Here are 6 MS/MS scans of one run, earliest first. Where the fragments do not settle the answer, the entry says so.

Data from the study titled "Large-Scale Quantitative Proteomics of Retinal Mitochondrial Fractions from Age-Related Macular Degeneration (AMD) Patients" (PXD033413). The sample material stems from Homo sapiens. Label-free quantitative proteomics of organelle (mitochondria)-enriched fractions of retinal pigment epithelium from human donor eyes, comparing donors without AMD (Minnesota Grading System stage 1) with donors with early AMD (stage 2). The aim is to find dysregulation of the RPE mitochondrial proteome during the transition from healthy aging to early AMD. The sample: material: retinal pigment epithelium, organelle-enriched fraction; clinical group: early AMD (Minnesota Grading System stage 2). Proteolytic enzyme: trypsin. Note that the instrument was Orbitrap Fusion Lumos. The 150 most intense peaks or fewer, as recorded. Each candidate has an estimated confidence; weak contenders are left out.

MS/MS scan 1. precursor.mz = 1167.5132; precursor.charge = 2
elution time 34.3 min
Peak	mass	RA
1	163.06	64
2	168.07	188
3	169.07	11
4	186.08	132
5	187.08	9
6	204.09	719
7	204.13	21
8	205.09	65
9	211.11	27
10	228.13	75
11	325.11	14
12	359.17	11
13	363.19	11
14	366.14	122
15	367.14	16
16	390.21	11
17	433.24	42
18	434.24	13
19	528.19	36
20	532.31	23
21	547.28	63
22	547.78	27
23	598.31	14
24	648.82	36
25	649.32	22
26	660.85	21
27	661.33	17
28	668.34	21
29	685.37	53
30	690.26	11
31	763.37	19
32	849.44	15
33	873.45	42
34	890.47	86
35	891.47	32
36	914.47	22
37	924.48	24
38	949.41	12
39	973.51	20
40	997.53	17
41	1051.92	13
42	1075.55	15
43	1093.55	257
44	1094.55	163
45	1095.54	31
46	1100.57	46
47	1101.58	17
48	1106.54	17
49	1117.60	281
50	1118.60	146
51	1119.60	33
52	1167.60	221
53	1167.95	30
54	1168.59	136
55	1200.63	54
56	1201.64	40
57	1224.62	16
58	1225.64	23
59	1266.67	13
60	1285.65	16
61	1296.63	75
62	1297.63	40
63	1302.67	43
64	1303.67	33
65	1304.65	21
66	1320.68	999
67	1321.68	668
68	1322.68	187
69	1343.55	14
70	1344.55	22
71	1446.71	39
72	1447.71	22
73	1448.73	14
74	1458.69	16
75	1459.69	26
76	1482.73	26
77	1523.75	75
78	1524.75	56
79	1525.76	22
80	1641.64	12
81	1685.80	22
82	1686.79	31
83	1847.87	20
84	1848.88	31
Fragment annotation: 204.13 y2 +GK, 433.24 y4 +TQ, 532.31 y5 +V, 890.47 y8 +PFN, 228.13 b2 +VQ, 685.37 b6, 914.47 b8 +TQ, 873.45 y8-NH3, 211.11 b2-NH3, 668.34 b6-NH3, 168.07 ox HexNAc-2H2O, 186.08 ox HexNAc-H2O, 204.09 ox HexNAc, 366.14 ox HexHexNAc, 528.19 ox Hex2HexNAc, 660.85 Y1 2+, 1117.60 Y0, 1320.68 Y1, 1523.75 Y2, 1685.80 Y3, 1847.87 Y4, 169.07 ox HexNAc-2H2O isotope, 187.08 ox HexNAc-H2O isotope, 205.09 ox HexNAc isotope, 367.14 ox HexHexNAc isotope, 434.24 y4 isotope, 891.47 y8 isotope, 1118.60 Y0 isotope, 1119.60 Y0 2nd isotope, 1321.68 Y1 isotope, 1322.68 Y1 2nd isotope, 1524.75 Y2 isotope, 1525.76 Y2 2nd isotope, 1686.79 Y3 isotope, 1848.88 Y4 isotope
Interpretation: VQPFN[Glycan:HexNAc2Hex5]VTQGK
Probability correct: 90%
Formula: C96H156N16O50
Organism: Homo sapiens
Neutral mass: 2333.012 Da

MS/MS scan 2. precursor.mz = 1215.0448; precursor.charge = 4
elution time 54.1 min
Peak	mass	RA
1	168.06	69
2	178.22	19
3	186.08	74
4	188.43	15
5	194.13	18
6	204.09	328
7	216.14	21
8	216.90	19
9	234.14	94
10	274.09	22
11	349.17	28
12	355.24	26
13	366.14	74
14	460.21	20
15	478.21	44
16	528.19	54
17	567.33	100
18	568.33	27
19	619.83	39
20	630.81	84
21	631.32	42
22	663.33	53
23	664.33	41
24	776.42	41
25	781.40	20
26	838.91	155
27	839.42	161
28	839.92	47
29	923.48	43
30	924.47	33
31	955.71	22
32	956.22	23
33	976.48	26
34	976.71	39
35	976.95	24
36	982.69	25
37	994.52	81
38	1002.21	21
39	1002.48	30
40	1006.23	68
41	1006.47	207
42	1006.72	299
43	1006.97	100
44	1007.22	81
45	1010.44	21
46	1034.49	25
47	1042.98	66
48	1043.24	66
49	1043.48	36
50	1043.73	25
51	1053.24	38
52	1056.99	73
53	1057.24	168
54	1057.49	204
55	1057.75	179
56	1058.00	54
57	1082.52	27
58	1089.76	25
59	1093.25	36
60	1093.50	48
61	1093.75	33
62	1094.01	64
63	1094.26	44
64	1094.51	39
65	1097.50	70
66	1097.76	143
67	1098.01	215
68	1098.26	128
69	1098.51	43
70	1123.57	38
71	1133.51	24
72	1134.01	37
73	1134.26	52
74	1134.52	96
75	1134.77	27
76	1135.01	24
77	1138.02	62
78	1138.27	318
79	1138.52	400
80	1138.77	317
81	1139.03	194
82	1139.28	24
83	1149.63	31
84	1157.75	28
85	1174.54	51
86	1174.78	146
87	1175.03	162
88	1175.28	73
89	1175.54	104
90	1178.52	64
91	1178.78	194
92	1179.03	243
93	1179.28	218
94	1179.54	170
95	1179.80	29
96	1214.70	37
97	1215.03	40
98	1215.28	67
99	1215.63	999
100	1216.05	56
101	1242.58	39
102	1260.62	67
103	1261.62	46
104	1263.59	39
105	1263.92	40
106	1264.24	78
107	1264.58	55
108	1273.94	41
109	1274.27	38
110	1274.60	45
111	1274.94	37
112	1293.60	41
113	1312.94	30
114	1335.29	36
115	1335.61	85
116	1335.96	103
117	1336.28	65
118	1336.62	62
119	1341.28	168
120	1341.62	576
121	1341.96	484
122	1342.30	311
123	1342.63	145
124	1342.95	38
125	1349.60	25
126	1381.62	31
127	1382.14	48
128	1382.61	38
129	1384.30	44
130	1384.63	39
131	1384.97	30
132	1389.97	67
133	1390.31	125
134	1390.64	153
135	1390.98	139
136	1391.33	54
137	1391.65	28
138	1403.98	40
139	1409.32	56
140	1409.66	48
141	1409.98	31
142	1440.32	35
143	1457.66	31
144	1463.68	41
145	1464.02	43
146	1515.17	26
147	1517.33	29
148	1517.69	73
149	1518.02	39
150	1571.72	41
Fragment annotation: 234.14 y2 +SK, 349.17 y3 +D, 478.21 y4 +E, 663.33 y6 +GK, 776.42 y7 +L, 923.48 y8 +F, 994.52 y9 +A, 1123.57 y10 +E, 1260.62 y11 +H, 630.81 y11 2+, 355.24 b3 +VVR, 567.33 b5 +PD, 619.83 b11 2+, 781.40 b14 2+ +PPE, 838.91 b15 2+ +D, 216.14 y2-H2O, 460.21 y4-H2O, 168.06 ox HexNAc-2H2O, 186.08 ox HexNAc-H2O, 204.09 ox HexNAc, 366.14 ox HexHexNAc, 528.19 ox Hex2HexNAc, 1006.23 Y1 4+, 1056.99 Y2 4+, 1093.50 Y2+Fuc 4+, 1097.50 Y3 4+, 1138.02 Y4 4+, 1178.52 Y5 4+, 1341.28 Y1 3+, 1389.97 Y1+Fuc 3+, 1457.66 Y2+Fuc 3+, 568.33 b5 isotope, 631.32 y11 2+ isotope, 664.33 y6 isotope, 839.42 b15 2+ isotope, 839.92 b15 2+ 2nd isotope, 1006.47 Y1 4+ isotope, 1006.72 Y1 4+ 2nd isotope, 1006.97 Y1 4+ 3rd isotope, 1057.24 Y2 4+ isotope, 1057.49 Y2 4+ 2nd isotope, 1057.75 Y2 4+ 3rd isotope, 1093.75 Y2+Fuc 4+ isotope, 1094.01 Y2+Fuc 4+ 2nd isotope, 1094.26 Y2+Fuc 4+ 3rd isotope, 1097.76 Y3 4+ isotope, 1098.01 Y3 4+ 2nd isotope, 1098.26 Y3 4+ 3rd isotope, 1138.27 Y4 4+ isotope, 1138.52 Y4 4+ 2nd isotope, 1138.77 Y4 4+ 3rd isotope, 1178.78 Y5 4+ isotope, 1179.03 Y5 4+ 2nd isotope, 1179.28 Y5 4+ 3rd isotope, 1261.62 y11 isotope, 1341.62 Y1 3+ isotope, 1341.96 Y1 3+ 2nd isotope, 1342.30 Y1 3+ 3rd isotope, 1390.31 Y1+Fuc 3+ isotope, 1390.64 Y1+Fuc 3+ 2nd isotope, 1390.98 Y1+Fuc 3+ 3rd isotope
Interpretation: VVRPDSELGERPPEDN[Glycan:HexNAc2Hex3Fuc1]QSFQYDHEAFLGKEDSK
Probability correct: 90%
Formula: C205H314N48O88
Organism: Homo sapiens
Neutral mass: 4856.150 Da

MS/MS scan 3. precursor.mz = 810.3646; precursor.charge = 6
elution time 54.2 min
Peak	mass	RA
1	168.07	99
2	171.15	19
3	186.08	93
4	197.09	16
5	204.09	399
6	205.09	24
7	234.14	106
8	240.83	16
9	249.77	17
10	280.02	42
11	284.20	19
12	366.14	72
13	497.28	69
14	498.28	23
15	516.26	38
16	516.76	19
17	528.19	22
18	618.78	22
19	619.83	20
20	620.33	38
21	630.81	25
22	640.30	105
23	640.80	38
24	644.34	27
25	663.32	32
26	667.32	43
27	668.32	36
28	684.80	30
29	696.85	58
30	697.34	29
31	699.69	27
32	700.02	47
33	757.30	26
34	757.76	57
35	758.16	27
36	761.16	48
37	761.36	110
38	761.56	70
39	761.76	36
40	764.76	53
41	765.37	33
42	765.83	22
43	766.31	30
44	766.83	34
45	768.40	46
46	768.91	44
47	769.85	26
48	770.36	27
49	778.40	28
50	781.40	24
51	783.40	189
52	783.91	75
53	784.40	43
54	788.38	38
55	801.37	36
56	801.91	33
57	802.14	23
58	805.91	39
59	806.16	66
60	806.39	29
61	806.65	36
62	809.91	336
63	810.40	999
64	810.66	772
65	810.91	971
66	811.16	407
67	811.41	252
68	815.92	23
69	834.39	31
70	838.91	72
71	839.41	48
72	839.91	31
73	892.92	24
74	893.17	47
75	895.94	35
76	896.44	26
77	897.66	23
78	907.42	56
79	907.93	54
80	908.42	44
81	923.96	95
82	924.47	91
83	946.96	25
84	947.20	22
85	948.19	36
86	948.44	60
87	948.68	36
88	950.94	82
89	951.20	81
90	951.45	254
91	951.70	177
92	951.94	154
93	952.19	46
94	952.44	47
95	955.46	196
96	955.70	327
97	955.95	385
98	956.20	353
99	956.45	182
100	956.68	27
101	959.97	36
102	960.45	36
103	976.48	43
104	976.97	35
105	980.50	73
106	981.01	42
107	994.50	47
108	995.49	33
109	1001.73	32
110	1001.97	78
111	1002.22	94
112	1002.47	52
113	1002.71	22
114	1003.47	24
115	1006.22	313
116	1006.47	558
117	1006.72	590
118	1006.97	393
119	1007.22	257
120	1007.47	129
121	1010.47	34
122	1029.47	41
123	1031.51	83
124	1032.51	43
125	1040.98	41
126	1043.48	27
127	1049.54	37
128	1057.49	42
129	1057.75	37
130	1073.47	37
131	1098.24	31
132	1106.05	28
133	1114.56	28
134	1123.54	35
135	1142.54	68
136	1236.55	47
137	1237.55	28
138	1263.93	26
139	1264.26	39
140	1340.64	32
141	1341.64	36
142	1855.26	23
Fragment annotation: 234.14 y2 +SK, 663.32 y6, 630.81 y11 2+, 769.85 y13 2+ +YD, 907.42 y15 2+ +FQ, 950.94 y16 2+ +S, 783.40 b7, 619.83 b11 2+, 781.40 b14 2+ +PPE, 838.91 b15 2+ +D, 895.94 b16 2+ +N, 959.97 b17 2+ +Q, 640.30 b17 3+, 761.36 y13-NH3 2+, 1006.47 y17-NH3 2+, 951.45 b17-NH3 2+, 168.07 ox HexNAc-2H2O, 186.08 ox HexNAc-H2O, 204.09 ox HexNAc, 366.14 ox HexHexNAc, 528.19 ox Hex2HexNAc, 834.39 Y1+Fuc 5+, 955.46 Y0 4+, 1006.22 Y1 4+, 205.09 ox HexNAc isotope, 770.36 y13 2+ isotope, 784.40 b7 isotope, 896.44 b16 2+ isotope, 951.94 b17-NH3 2+ isotope, 952.44 b17-NH3 2+ 2nd isotope, 955.70 Y0 4+ isotope, 955.95 Y0 4+ 2nd isotope, 956.20 Y0 4+ 3rd isotope, 1006.97 y17-NH3 2+ isotope, 1007.47 y17-NH3 2+ 2nd isotope
Interpretation: VVRPDSELGERPPEDN[Glycan:HexNAc2Hex3Fuc1]QSFQYDHEAFLGKEDSK
Probability correct: 90%
Formula: C205H314N48O88
Organism: Homo sapiens
Neutral mass: 4856.144 Da

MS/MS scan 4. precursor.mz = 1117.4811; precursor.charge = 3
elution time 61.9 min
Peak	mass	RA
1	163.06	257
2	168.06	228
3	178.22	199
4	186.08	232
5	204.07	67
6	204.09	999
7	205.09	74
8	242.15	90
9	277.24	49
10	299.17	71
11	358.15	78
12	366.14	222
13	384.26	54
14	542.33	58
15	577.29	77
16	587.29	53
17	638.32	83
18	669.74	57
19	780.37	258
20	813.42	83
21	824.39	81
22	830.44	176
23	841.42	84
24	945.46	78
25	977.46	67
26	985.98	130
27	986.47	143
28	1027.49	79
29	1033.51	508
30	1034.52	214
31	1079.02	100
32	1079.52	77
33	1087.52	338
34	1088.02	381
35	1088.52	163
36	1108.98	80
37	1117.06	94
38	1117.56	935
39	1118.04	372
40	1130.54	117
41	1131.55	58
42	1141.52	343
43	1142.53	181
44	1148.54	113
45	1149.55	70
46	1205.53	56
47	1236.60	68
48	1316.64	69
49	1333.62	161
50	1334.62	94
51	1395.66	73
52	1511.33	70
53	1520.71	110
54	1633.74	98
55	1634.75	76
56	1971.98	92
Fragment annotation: 577.29 y6, 830.44 y9 +PGV, 945.46 y10 +D, 1130.54 y12 +GQ, 1316.64 y13 +W, 780.37 y15 2+ +EN, 242.15 b2 +LQ, 299.17 b3 +G, 841.42 b7, 1141.52 b10 +GQD, 813.42 y9-NH3, 638.32 b6-NH3, 824.39 b7-NH3, 168.06 ox HexNAc-2H2O, 186.08 ox HexNAc-H2O, 204.09 ox HexNAc, 366.14 ox HexHexNAc, 985.98 Y0 2+, 1087.52 Y1 2+, 358.15 internal NWG, 205.09 ox HexNAc isotope, 986.47 Y0 2+ isotope, 1088.02 Y1 2+ isotope, 1088.52 Y1 2+ 2nd isotope, 1131.55 y12 isotope, 1142.53 b10 isotope
Interpretation: LQGLENWGQDPGVSAN[Glycan:HexNAc2Hex6]ASK picked at isotope +1
Probability correct: 90%
Formula: C136H217N27O70
Organism: Homo sapiens
Neutral mass: 3349.421 Da (M+1 peak)

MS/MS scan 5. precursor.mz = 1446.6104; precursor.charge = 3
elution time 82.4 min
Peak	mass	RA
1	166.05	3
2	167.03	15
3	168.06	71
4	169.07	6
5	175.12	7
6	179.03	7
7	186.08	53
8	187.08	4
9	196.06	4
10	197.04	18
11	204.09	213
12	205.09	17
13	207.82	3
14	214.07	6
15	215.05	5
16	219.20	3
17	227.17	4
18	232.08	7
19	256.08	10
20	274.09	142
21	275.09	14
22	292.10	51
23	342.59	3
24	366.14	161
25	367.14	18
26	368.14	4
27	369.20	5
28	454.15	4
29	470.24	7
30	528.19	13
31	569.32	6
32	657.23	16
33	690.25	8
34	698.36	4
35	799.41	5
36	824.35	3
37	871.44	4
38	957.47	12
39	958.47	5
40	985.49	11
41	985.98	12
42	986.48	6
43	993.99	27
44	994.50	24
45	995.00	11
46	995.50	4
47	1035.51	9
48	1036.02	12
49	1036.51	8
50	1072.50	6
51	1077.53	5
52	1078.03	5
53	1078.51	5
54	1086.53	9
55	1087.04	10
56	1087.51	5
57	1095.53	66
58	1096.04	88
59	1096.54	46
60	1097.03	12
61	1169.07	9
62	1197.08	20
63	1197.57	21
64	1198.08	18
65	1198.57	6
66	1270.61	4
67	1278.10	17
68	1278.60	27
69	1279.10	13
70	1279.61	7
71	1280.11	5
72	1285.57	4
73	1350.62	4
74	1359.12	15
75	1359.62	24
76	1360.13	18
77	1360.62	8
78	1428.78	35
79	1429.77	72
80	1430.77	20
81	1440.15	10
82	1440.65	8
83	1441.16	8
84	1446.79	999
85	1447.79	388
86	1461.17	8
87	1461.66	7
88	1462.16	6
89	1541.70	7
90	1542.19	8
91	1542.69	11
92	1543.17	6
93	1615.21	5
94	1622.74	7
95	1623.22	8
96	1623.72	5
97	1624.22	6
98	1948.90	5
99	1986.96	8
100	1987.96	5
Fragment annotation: 175.12 y1 +R, 369.20 y3 +GH, 470.24 y4 +T, 569.32 y5 +V, 698.36 y6 +E, 799.41 y7 +T, 957.47 y9 +SA, 1072.50 y10 +D, 227.17 b2 +IL, 168.06 ox HexNAc-2H2O, 186.08 ox HexNAc-H2O, 204.09 ox HexNAc, 366.14 ox HexHexNAc, 528.19 ox Hex2HexNAc, 993.99 Y0 2+, 1095.53 Y1 2+, 1197.08 Y2 2+, 1278.10 Y3 2+, 1359.12 Y4 2+, 1440.15 Y5 2+, 1986.96 Y0, 169.07 ox HexNAc-2H2O isotope, 187.08 ox HexNAc-H2O isotope, 205.09 ox HexNAc isotope, 367.14 ox HexHexNAc isotope, 368.14 ox HexHexNAc 2nd isotope, 958.47 y9 isotope, 994.50 Y0 2+ isotope, 995.00 Y0 2+ 2nd isotope, 995.50 Y0 2+ 3rd isotope, 1096.04 Y1 2+ isotope, 1096.54 Y1 2+ 2nd isotope, 1097.03 Y1 2+ 3rd isotope, 1197.57 Y2 2+ isotope, 1198.08 Y2 2+ 2nd isotope, 1198.57 Y2 2+ 3rd isotope, 1278.60 Y3 2+ isotope, 1279.10 Y3 2+ 2nd isotope, 1279.61 Y3 2+ 3rd isotope, 1359.62 Y4 2+ isotope, 1360.13 Y4 2+ 2nd isotope, 1360.62 Y4 2+ 3rd isotope, 1440.65 Y5 2+ isotope, 1441.16 Y5 2+ 2nd isotope, 1987.96 Y0 isotope
Interpretation: ILLTC[Carbamidomethyl]SLNDSATEVTGHR plus an N-glycan near 2351 Da; its composition is open
Probability correct: 90%
Neutral mass: 4336.809 Da

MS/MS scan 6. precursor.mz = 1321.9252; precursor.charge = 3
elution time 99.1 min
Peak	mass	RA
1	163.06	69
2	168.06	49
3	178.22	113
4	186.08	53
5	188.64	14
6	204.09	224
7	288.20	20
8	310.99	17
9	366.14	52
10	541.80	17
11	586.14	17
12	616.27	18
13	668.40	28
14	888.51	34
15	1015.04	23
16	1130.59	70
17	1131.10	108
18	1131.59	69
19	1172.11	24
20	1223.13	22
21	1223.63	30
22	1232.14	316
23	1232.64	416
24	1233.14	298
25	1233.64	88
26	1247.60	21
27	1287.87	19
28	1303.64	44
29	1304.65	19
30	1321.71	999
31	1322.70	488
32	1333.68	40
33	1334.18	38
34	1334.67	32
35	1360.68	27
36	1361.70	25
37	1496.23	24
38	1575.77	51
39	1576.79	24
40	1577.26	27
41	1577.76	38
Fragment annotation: -
Interpretation: unassigned
Neutral mass: 3962.754 Da